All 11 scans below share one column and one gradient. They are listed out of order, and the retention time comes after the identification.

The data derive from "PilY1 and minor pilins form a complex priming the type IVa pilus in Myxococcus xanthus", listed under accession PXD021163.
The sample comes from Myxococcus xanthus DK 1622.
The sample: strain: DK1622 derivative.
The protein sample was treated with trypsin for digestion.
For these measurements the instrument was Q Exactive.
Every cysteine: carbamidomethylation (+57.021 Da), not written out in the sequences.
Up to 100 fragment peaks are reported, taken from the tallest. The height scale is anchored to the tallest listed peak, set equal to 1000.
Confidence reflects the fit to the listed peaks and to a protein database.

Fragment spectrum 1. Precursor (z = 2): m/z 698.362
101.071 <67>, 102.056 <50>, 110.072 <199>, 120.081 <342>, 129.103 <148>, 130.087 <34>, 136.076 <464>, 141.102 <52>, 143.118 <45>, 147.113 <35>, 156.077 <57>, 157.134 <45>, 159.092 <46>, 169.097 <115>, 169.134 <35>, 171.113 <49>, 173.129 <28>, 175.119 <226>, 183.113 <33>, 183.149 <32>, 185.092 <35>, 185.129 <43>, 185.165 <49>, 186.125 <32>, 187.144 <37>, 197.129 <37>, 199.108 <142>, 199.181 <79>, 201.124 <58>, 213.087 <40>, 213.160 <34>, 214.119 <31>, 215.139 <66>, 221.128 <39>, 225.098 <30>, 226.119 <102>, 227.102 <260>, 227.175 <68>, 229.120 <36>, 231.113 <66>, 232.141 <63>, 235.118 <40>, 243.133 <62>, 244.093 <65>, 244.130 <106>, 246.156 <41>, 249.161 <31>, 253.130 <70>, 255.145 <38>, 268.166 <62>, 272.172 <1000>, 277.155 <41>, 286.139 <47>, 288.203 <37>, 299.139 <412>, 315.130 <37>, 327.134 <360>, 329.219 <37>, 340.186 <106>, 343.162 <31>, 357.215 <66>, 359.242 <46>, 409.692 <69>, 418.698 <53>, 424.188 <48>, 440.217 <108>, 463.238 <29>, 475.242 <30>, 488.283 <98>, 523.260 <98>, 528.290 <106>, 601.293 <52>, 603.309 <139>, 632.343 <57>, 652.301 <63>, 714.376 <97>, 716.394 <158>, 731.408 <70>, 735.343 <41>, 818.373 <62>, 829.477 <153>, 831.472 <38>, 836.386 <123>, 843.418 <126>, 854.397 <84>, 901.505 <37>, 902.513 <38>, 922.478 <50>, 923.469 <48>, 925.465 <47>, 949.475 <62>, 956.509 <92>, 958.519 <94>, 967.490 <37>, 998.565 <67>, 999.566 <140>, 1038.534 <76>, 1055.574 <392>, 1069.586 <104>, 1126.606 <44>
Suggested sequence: YYLLELVDDPR, very high
Fragment ions:
E immonium: 102.056
Y immonium: 136.076
y1: 175.119
y2-NH3: 255.145
y2: 272.172
a2: 299.139
b2: 327.134
b3: 440.217
y5: 601.293
y6: 714.376
y7: 843.418
y8: 956.509
y9: 1069.586
Probably mixed in: TAHNVETTLAPELLDELAR (3+), giving y2 246.156, y3 359.242, y4 488.283, b5 523.260, y5 603.309, b6 652.301, y6 716.394, y7 829.477, b8 854.397, y8 958.519, y9 1055.574, y10 1126.606
RT: 86.7 min

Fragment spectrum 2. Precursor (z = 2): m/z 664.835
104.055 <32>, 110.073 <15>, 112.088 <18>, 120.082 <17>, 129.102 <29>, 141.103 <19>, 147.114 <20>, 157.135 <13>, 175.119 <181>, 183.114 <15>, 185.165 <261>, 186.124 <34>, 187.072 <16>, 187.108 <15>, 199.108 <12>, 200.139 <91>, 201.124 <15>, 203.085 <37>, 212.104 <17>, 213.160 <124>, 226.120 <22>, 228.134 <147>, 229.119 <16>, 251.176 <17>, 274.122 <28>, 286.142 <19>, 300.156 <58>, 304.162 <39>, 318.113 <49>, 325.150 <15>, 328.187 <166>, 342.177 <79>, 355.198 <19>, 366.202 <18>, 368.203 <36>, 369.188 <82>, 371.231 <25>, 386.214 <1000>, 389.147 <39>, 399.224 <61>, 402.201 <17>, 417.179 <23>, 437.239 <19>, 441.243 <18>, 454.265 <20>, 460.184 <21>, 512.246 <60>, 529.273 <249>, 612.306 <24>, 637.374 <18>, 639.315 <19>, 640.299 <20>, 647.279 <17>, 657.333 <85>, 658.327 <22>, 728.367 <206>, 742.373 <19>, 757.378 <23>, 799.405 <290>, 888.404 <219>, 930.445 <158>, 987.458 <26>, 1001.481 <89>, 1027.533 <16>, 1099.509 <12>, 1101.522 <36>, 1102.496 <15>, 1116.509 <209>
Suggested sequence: VLDAMAAQPQER, very high
Fragment ions:
M immonium: 104.055
R-NH3 immonium: 112.088
y1: 175.119
a2: 185.165
int DA: 187.072
int LD-CO: 201.124
int AM: 203.085
b2: 213.160
int QP: 226.120
int LD: 229.119
int AMA: 274.122
int LDA: 300.156
y2: 304.162
int DAM: 318.113
b3: 328.187
a4: 371.231
int DAMA: 389.147
b4: 399.224
y4: 529.273
y5-H2O: 639.315
y5-NH3: 640.299
y5: 657.333
y6: 728.367
y7: 799.405
y8: 930.445
y9: 1001.481
y10: 1116.509
RT: 31.0 min

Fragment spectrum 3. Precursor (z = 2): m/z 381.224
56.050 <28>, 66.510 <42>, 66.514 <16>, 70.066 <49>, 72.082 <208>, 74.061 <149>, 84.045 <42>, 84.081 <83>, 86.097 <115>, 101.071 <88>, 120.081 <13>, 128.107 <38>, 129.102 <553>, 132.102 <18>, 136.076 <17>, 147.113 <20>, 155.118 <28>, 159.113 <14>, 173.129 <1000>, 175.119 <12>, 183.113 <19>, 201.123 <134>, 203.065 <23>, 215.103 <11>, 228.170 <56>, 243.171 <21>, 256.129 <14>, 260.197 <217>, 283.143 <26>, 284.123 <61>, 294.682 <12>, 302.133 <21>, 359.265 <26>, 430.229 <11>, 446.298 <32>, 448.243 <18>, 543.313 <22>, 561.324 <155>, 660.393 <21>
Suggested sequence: TVDSVKL, very high
Fragment ions:
V immonium: 72.082
a1: 74.061
K-NH3 immonium: 84.081
L/I immonium: 86.097
y1: 132.102
a2: 173.129
b2-H2O: 183.113
b2: 201.123
int DS: 203.065
int VD: 215.103
int VK: 228.170
y2-NH3: 243.171
y2: 260.197
int VDS-H2O: 284.123
int VDS: 302.133
y3: 359.265
int DSVK: 430.229
y4: 446.298
y5-H2O: 543.313
y5: 561.324
y6: 660.393
RT: 30.7 min

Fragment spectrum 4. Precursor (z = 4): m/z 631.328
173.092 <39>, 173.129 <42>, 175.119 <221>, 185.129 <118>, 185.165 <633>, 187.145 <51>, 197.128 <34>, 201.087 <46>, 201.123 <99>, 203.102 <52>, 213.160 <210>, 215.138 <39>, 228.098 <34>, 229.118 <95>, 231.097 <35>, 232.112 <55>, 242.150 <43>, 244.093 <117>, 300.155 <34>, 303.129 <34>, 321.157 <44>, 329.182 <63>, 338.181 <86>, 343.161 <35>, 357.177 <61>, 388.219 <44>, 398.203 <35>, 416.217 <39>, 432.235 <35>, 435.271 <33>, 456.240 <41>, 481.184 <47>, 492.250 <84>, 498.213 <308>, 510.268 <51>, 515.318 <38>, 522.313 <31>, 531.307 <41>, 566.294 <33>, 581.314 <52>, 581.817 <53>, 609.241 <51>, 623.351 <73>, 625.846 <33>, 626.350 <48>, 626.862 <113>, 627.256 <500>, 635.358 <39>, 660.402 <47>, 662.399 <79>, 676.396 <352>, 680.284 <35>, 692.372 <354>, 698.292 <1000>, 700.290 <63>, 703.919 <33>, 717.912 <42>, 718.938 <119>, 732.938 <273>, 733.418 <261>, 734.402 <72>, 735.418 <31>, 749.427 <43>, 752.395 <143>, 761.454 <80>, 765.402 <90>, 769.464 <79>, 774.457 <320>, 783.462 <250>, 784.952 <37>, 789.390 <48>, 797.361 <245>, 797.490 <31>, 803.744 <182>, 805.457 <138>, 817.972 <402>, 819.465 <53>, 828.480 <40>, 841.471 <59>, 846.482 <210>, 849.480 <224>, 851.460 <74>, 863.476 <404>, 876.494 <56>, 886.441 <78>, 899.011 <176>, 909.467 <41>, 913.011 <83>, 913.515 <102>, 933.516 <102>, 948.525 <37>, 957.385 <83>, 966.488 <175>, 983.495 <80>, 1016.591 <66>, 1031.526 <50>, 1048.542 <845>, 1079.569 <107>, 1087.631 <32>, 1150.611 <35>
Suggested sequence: IDYLRPARPGIVLTCVAECYR, very high
Fragment ions:
int AE-CO: 173.092
y1: 175.119
int LT-CO: 187.145
int LT-H2O: 197.128
int AE: 201.087
a2: 201.123
int LT: 215.138
b2: 229.118
int VAE: 300.155
y2-NH3: 321.157
y2: 338.181
y3-NH3: 481.184
y3: 498.213
y4-H2O: 609.241
b11++: 626.862
y4: 627.256
b12++: 676.396
y5-H2O: 680.284
y5: 698.292
b13++: 732.938
y19+++: 765.402
b14-H2O++: 774.457
b14++: 783.462
y6: 797.361
y20+++: 803.744
b15++: 863.476
b16++: 913.011
b16++ isotope: 913.515
b17++: 948.525
y7: 957.385
Probably mixed in: VIDGAIGAEFLR (2+), giving b2 213.160, y3 435.271, b7 626.350, y6 692.372, y7 805.457, y8 876.494, y9 933.516, y10 1048.542
RT: 70.8 min

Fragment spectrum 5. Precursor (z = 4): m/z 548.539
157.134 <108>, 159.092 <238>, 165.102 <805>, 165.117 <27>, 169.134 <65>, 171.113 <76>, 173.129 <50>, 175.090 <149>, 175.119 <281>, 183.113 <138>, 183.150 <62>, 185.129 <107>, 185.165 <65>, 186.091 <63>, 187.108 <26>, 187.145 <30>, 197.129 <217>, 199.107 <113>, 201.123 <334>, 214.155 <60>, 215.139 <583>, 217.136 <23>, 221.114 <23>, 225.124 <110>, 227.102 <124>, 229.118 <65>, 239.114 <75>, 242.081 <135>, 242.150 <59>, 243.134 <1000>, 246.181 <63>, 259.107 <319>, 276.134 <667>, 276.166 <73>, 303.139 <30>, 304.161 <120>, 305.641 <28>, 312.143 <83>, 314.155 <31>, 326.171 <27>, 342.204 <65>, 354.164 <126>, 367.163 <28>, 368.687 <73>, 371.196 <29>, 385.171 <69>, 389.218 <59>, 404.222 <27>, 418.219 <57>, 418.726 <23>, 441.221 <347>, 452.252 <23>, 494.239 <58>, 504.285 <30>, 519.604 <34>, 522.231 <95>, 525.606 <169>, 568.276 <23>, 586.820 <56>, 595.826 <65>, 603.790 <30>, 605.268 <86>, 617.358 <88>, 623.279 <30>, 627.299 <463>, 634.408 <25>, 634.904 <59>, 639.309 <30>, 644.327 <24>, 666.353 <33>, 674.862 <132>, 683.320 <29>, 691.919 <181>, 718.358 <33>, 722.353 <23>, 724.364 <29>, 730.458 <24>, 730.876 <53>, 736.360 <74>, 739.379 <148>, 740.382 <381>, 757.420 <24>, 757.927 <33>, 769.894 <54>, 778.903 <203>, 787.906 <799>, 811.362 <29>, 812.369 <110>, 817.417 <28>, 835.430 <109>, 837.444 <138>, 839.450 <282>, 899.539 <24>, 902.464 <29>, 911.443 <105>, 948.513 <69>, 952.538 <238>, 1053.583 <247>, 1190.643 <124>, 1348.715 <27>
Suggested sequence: FQLEVPEGTHTLVLWHER, very high
Fragment ions:
W immonium: 159.092
int VP-CO: 169.134
y1: 175.119
int TL-CO: 187.145
int VP: 197.129
int PE-CO: 199.107
int EV-CO: 201.123
int QL-CO: 214.155
int TL: 215.139
y3++: 221.114
int LE-H2O: 225.124
int PE: 227.102
int EV: 229.118
int TH: 239.114
int QL: 242.150
int LE: 243.134
b2-NH3: 259.107
b2: 276.134
y2: 304.161
y4-NH3++: 305.641
y4++: 314.155
int EVP: 326.171
int LEV: 342.204
int PEGT: 385.171
b3: 389.218
y3: 441.221
int PEGTH: 522.231
y13+++: 525.606
y9-H2O++: 586.820
y9++: 595.826
int PEGTHT: 623.279
y4: 627.299
y11-NH3++: 666.353
y11++: 674.862
y12++: 739.379
y5: 740.382
y13-H2O++: 778.903
y13++: 787.906
y14++: 837.444
y6: 839.450
y7: 952.538
y8: 1053.583
y9: 1190.643
y11: 1348.715
RT: 77.2 min

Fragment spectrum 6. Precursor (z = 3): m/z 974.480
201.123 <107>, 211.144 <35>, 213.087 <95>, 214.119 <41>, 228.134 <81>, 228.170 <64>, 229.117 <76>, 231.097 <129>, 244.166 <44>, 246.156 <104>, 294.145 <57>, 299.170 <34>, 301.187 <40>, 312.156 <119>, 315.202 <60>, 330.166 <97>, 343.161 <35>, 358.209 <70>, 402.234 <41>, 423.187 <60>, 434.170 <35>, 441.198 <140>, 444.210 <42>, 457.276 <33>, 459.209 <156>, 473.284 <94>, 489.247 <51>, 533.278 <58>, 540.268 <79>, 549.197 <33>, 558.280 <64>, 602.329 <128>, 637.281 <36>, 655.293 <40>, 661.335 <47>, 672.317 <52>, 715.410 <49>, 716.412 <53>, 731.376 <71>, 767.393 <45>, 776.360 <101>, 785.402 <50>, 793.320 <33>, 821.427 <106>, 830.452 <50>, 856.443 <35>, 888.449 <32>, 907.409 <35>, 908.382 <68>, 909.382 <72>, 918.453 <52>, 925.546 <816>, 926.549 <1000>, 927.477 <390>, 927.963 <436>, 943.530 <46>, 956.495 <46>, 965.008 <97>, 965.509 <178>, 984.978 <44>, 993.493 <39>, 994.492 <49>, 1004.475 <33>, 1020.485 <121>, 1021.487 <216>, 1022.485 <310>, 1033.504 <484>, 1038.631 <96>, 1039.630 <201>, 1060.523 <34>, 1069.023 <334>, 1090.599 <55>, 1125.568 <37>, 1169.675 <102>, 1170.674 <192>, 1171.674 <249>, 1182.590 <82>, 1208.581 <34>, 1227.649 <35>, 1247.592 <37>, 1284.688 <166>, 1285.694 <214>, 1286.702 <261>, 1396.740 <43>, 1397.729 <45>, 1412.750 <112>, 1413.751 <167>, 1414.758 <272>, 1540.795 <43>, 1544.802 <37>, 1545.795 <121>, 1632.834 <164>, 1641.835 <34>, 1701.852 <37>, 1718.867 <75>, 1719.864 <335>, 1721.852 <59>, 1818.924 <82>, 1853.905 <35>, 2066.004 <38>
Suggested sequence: EVTEVNIAPDPDTGAQGHFLVELMGGPK, very high
Fragment ions:
a2: 201.123
b2: 229.117
y2: 244.166
int NIA: 299.170
y3: 301.187
b3-H2O: 312.156
b3: 330.166
int EVN: 343.161
y4: 358.209
b4-H2O: 441.198
int TEVN: 444.210
b4: 459.209
y5: 489.247
b5-H2O: 540.268
b5: 558.280
y6: 602.329
b6-NH3: 655.293
b6: 672.317
y7: 731.376
b7-H2O: 767.393
b7: 785.402
y16++: 821.427
y8: 830.452
b8: 856.443
b18-H2O++: 907.409
y18-H2O++: 918.453
y18++: 927.477
y9: 943.530
y19++: 984.978
y20++: 1033.504
y21-NH3++: 1060.523
y21++: 1069.023
y10: 1090.599
y22++: 1125.568
y23++: 1182.590
b23-NH3++: 1208.581
y11: 1227.649
y12: 1284.688
y12 isotope: 1285.694
y12 2nd isotope: 1286.702
y13: 1412.750
y13 isotope: 1413.751
y13 2nd isotope: 1414.758
y15: 1540.795
y16: 1641.835
y18: 1853.905
y20: 2066.004
Probably mixed in: KVSSMQDMIPLLEQVAR (2+), giving b2 228.170, y2 246.156, b3 315.202, b4 402.234, y4 473.284, b5 533.278, b6 661.335, y6 715.410, b7 776.360, y8 925.546, b9 1020.485, y9 1038.631, y10 1169.675
RT: 93.0 min

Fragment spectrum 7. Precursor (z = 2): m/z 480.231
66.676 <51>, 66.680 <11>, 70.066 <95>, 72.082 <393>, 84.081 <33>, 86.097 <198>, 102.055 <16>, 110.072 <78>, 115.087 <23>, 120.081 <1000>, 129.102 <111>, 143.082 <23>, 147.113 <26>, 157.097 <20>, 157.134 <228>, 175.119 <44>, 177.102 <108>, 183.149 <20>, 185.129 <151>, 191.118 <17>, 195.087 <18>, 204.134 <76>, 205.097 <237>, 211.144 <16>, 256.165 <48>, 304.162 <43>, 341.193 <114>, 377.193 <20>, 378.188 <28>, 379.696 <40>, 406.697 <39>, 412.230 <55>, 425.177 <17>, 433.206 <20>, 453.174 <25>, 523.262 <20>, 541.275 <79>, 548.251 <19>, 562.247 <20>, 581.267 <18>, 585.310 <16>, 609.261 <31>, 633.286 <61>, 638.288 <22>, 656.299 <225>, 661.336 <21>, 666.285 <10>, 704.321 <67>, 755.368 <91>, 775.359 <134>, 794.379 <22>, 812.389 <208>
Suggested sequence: FGVDEAHGK, very high
Fragment ions:
V immonium: 72.082
K-NH3 immonium: 84.081
E immonium: 102.055
H immonium: 110.072
F immonium: 120.081
y1-H2O: 129.102
y1: 147.113
int GV: 157.097
a2: 177.102
int HG: 195.087
y2: 204.134
b2: 205.097
b3: 304.162
y3: 341.193
y7++: 378.188
y8++: 406.697
y4: 412.230
int DEAH: 453.174
y5-H2O: 523.262
y5: 541.275
y6-H2O: 638.288
y6: 656.299
y7: 755.368
y8-H2O: 794.379
y8: 812.389
RT: 13.0 min

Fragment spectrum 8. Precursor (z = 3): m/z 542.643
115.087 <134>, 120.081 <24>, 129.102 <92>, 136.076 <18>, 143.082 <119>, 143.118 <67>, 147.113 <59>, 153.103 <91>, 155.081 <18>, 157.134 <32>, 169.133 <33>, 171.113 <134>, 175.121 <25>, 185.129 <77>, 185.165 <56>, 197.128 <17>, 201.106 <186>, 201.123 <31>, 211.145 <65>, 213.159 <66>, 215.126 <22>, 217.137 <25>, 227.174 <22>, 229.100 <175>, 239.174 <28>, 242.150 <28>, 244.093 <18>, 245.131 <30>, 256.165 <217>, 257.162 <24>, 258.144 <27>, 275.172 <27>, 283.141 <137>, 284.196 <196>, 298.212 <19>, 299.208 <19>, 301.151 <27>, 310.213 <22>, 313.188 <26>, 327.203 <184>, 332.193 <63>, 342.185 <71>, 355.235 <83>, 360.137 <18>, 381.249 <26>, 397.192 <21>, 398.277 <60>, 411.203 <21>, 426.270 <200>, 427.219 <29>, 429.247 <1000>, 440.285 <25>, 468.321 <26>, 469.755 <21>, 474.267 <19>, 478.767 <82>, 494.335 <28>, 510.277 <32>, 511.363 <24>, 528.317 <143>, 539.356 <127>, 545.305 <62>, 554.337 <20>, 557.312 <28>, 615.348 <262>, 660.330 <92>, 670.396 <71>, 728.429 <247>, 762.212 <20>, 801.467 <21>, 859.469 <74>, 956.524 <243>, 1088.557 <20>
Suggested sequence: AALAVLMPMLSVPGQK, very high
Fragment ions:
a2: 115.087
y1-H2O: 129.102
b2: 143.082
int AV-CO: 143.118
y1: 147.113
int PG: 155.081
int AL-CO: 157.134
int VP-CO: 169.133
int AV: 171.113
int AL: 185.129
int VL-CO: 185.165
int VP: 197.128
int MP-CO: 201.106
int LS: 201.123
int VL: 213.159
y4++: 215.126
int LM-CO: 217.137
int MP: 229.100
int LM: 245.131
b3: 256.165
y2-H2O: 257.162
y2-NH3: 258.144
y2: 275.172
int PGQ: 283.141
int LAV: 284.196
a4: 299.208
b4: 327.203
y3: 332.193
int LMP: 342.185
int ALAV: 355.235
a5: 398.277
b5: 426.270
y4: 429.247
y9-H2O++: 469.755
y9++: 478.767
a6: 511.363
y5: 528.317
b6: 539.356
y6: 615.348
b7: 670.396
y7: 728.429
y8: 859.469
y9: 956.524
RT: 101.0 min

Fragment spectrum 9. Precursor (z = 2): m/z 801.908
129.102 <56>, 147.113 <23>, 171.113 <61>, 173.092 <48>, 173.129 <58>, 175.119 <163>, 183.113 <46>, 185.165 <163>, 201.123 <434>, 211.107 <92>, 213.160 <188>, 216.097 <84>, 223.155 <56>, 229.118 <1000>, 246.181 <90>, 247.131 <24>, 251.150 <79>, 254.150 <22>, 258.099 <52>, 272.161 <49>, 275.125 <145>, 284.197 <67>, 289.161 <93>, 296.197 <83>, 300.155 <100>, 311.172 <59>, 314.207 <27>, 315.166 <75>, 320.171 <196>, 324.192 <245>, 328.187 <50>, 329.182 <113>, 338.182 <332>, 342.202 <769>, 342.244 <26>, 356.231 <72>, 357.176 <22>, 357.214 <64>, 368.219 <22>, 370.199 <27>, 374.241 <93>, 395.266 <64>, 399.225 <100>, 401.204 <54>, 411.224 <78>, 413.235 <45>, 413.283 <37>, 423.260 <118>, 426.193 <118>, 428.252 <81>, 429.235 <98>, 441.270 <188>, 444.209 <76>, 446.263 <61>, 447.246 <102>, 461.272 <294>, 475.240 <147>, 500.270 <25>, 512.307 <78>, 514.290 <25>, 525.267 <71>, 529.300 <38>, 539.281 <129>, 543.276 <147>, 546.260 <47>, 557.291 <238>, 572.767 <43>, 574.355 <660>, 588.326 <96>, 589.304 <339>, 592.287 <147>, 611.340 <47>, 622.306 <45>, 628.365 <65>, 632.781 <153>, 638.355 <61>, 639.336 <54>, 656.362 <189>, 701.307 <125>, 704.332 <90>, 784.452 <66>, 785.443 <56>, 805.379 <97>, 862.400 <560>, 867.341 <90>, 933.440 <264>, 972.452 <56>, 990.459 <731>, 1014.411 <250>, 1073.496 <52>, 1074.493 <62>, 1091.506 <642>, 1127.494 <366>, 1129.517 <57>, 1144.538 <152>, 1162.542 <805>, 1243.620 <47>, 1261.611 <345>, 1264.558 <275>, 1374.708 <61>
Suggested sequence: EVIVATGAGTDSNVNR, very high
Fragment ions:
int VA: 171.113
int AT: 173.092
y1: 175.119
int VI-CO: 185.165
a2: 201.123
b2-H2O: 211.107
int VI: 213.160
b2: 229.118
int VAT-H2O: 254.150
int VAT: 272.161
int IVA: 284.197
y2: 289.161
a3: 314.207
b3-H2O: 324.192
int VATG: 329.182
b3: 342.202
b4-H2O: 423.260
b4: 441.270
b5: 512.307
y11++: 546.260
y12-H2O++: 572.767
y5: 589.304
y13-H2O++: 622.306
y6: 704.332
y7: 805.379
y8: 862.400
y9: 933.440
y10-H2O: 972.452
y10: 990.459
y11-H2O: 1073.496
y11-H2O isotope: 1074.493
y11: 1091.506
y12-H2O: 1144.538
y12: 1162.542
y13: 1261.611
y14: 1374.708
RT: 29.8 min

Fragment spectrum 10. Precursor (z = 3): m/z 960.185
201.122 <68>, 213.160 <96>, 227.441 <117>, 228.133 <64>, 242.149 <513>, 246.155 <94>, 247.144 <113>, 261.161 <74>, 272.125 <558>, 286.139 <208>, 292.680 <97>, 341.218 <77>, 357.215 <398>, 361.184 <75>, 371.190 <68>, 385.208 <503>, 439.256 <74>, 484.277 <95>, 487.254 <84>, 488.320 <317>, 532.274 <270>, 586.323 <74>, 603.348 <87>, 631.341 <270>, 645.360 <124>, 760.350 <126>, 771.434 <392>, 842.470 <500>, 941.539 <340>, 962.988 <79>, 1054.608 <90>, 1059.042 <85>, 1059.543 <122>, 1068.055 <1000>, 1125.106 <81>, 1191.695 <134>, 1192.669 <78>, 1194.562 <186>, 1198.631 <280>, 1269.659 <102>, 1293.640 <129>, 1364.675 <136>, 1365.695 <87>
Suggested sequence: VGDIVFLPLGAGTWCTHLVAPADSLLR, very high
Fragment ions:
int SL: 201.122
int IV: 213.160
int LGA: 242.149
int VF: 247.144
int FL: 261.161
b3: 272.125
int GDI: 286.139
a4: 357.215
b4: 385.208
b5: 484.277
y4: 488.320
y5-NH3: 586.323
y5: 603.348
b6: 631.341
y7: 771.434
y8: 842.470
y9: 941.539
y18++: 962.988
y20-H2O++: 1059.042
y20-NH3++: 1059.543
y20++: 1068.055
y11: 1191.695
RT: 117.4 min

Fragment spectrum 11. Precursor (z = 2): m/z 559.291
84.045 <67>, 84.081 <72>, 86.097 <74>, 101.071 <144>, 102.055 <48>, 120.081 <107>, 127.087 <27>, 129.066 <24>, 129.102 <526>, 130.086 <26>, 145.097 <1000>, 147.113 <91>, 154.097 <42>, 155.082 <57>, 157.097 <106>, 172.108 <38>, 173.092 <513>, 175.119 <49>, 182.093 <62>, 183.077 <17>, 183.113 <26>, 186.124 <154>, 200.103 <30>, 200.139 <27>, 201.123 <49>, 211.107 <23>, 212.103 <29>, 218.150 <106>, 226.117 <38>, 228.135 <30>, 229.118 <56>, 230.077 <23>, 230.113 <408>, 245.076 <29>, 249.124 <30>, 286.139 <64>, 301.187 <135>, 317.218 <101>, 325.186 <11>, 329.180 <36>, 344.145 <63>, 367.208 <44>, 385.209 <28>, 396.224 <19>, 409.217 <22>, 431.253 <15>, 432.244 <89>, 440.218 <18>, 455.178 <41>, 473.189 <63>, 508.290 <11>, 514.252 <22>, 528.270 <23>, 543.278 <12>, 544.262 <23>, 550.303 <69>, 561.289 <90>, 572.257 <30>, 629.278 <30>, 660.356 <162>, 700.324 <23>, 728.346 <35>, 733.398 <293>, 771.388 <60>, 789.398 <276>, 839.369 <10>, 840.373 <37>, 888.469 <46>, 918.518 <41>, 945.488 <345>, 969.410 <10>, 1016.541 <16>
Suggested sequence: TAGVEVEDVAK, very high
Fragment ions:
E-H2O immonium: 84.045
K-NH3 immonium: 84.081
int AG-CO: 101.071
E immonium: 102.055
int AG: 129.066
y1-H2O: 129.102
y1-NH3: 130.086
a2: 145.097
y1: 147.113
b2-H2O: 155.082
int GV: 157.097
b2: 173.092
y2-H2O: 200.139
y2-NH3: 201.123
int VE-H2O: 211.107
b3-H2O: 212.103
y2: 218.150
int AGV: 228.135
int VE: 229.118
b3: 230.113
int ED: 245.076
int GVE: 286.139
a4: 301.187
y3: 317.218
b4: 329.180
int VED: 344.145
int GVEV: 385.209
y4: 432.244
b5-H2O: 440.218
int EVED: 473.189
y5-H2O: 543.278
y5-NH3: 544.262
y5: 561.289
y6: 660.356
y7-H2O: 771.388
y7: 789.398
y8: 888.469
y9: 945.488
RT: 28.4 min